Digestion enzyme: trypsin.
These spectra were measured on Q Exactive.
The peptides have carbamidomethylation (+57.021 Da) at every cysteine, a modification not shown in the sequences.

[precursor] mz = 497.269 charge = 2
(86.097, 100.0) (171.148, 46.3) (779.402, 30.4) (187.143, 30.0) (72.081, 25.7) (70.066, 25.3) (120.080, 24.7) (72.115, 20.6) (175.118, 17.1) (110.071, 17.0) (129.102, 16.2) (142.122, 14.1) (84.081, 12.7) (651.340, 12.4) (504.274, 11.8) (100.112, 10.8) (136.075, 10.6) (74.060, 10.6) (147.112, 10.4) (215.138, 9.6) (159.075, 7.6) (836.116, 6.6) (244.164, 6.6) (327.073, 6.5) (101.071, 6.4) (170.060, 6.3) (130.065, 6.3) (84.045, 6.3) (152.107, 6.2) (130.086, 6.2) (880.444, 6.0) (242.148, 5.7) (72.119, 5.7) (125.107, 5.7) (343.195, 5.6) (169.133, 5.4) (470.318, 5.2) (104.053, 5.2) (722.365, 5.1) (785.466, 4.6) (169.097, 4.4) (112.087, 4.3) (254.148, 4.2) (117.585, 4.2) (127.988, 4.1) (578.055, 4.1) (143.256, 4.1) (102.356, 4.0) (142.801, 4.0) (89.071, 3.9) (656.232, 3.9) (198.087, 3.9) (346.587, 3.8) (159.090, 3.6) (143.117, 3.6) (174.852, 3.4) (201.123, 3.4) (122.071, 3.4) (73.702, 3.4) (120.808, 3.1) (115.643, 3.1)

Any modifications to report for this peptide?
No, nothing to report.

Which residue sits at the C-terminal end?
R (arginine).

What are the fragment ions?
m/z 175.118: y1 +R
m/z 504.274: y4 +SLE
m/z 651.340: y5 +F
m/z 722.365: y6 +A
m/z 779.402: y7 +G
m/z 880.444: y8 +T
m/z 215.138: b2 +LT
m/z 343.195: b4 +GA
m/z 254.148: b3-H2O
m/z 187.143: a2
m/z 244.164: a3
m/z 74.060: Imm-T
m/z 84.045: Imm-E-H2O
m/z 86.097: Imm-L/I
m/z 112.087: Imm-R-NH3
m/z 120.080: Imm-F

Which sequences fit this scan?
LTGAFSLER (high, 99%)

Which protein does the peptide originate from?
Uncharacterized protein (NITMOv2_1720, A0A0K2GB17), residues 66 to 74.